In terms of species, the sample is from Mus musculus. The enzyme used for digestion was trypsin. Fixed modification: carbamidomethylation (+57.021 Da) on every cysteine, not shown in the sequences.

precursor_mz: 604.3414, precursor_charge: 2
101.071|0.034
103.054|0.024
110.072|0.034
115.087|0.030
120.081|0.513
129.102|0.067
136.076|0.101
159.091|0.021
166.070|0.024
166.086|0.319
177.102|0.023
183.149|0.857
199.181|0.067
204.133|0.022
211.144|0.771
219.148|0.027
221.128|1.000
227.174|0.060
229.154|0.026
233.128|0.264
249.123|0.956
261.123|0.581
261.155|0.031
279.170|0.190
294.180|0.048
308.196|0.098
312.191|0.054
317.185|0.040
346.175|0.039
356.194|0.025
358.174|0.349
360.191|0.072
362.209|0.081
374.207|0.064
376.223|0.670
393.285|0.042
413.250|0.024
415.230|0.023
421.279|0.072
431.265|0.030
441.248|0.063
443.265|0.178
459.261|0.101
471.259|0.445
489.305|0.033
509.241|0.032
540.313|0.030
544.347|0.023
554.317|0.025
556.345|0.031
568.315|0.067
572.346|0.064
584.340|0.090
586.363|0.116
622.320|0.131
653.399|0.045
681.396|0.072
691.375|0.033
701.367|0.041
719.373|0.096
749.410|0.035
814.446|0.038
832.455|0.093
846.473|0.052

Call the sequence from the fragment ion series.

The precursor, m/z 604.3414 with charge state 2+, has neutral mass 1206.668 Da.

The y-ion series, read from the C-terminus, with a start of 19.018 (water plus a proton):
y1 166.086: +147.068 = F
y2 279.170: +113.084 = L/I
y3 376.223: +97.053 = P
y4 489.305: +113.082 = L/I
y5 586.363: +97.058 = P
y6 749.410: +163.047 = Y
y7 846.473: +97.063 = P
Delta (MH+ - last y): 361.20 = unidentified residues

Stepping through the b ions from the N-terminus, beginning from a proton (1.007):
b2 249.123: +248.116 = a gap that could be F + T
b3 362.209: +113.086 = L/I
b4 459.261: +97.052 = P
b5 622.320: +163.059 = Y
b6 719.373: +97.053 = P
b7 832.455: +113.082 = L/I
MH+ - H2O - last b ion: 357.21 = unidentified residues

Combined: <248.116>LPYPLPLF. These steps give only the mass of each gap. L is written for L/I.

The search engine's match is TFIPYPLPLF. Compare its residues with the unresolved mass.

248.116 = TF (calculated 248.116)
The peptide's calculated mass is 1206.669 Da.

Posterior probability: 99%
Peak identities: 120.081 imm F | 136.076 imm Y | 166.086 y1 | 183.149 internal IP-CO | 211.144 internal IP | 221.128 a2 | 233.128 internal PY-CO | 249.123 b2 | 261.123 internal PY | 279.170 y2 | 308.196 internal PLP | 358.174 internal PYP | 362.209 b3 | 374.207 internal IPY | 376.223 y3 | 421.279 internal PLPL | 431.265 a4 | 441.248 b4-H2O | 459.261 b4 | 471.259 internal IPYP | 489.305 y4 | 568.315 internal PYPLP | 586.363 y5 | 622.320 b5 | 681.396 internal PYPLPL | 701.367 b6-H2O | 719.373 b6 | 749.410 y6 | 814.446 b7-H2O | 832.455 b7 | 846.473 y7